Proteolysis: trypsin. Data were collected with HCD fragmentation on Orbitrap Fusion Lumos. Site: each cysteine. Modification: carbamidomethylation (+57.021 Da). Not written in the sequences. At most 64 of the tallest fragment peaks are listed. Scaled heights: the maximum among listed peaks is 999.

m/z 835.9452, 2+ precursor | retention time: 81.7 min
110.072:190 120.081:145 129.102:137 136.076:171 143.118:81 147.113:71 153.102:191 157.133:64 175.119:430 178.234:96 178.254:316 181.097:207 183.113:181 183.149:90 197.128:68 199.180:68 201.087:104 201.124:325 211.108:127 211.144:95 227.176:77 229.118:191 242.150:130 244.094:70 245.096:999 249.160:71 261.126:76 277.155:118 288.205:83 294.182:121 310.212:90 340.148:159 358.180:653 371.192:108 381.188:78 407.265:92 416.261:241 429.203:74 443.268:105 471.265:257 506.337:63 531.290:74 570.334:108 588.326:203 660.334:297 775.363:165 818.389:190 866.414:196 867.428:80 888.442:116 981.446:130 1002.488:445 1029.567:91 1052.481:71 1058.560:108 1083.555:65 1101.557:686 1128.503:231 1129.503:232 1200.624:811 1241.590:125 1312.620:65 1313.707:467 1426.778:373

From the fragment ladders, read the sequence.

The uncharged mass of the precursor at m/z 835.9452 (2+) is 1669.876 Da.

Series: y; read from: C-terminus; start: water plus a proton (19.018):
y1 175.119: +156.101 = R
y2 288.205: +113.086 = L/I
y3 416.261: +128.056 = Q
y4 531.290: +115.029 = D
y5 660.334: +129.044 = E
y6 775.363: +115.029 = D
y7 888.442: +113.079 = L/I
y8 1002.488: +114.046 = N
y9 1101.557: +99.069 = V
y10 1200.624: +99.067 = V
y11 1313.707: +113.083 = L/I
Intact peptide (MH+) less the final y ion: 357.18 = an unassigned stretch

b-ion series, N-terminus onward, starting at 1.007 (a proton):
b2 245.096: +244.089 = a gap consistent with D + E, or M(+15.99) + P
b3 358.180: +113.084 = L/I
b4 471.265: +113.085 = L/I
b5 570.334: +99.069 = V

Putting the steps together: <244.089>LLVVNLDEDQLR. This is not a full sequence. Any L could be I.

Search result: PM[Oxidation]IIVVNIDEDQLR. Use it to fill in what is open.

Gap 244.089 -> PM[Oxidation] (244.088)
Whole peptide: calculated 1669.871 Da, measured 1669.876.

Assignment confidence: very high, 99%
Interpreted peaks:
y1	175.119
b2-CH4SO	181.097
int. II-CO	199.180
int. ID-CO	201.124
int. II	227.176
int. ID	229.118
int. QL	242.150
int. DQ	244.094
b2	245.096
int. M[Oxidation]I	261.126
y2	288.205
b3-CH4SO	294.182
b3	358.180
b4-CH4SO	407.265
y3	416.261
a4	443.268
b4	471.265
b5-CH4SO	506.337
y4	531.290
b5	570.334
y5	660.334
y6	775.363
y7	888.442
y8	1002.488
y9-H2O	1083.555
y9	1101.557
y10	1200.624
y11	1313.707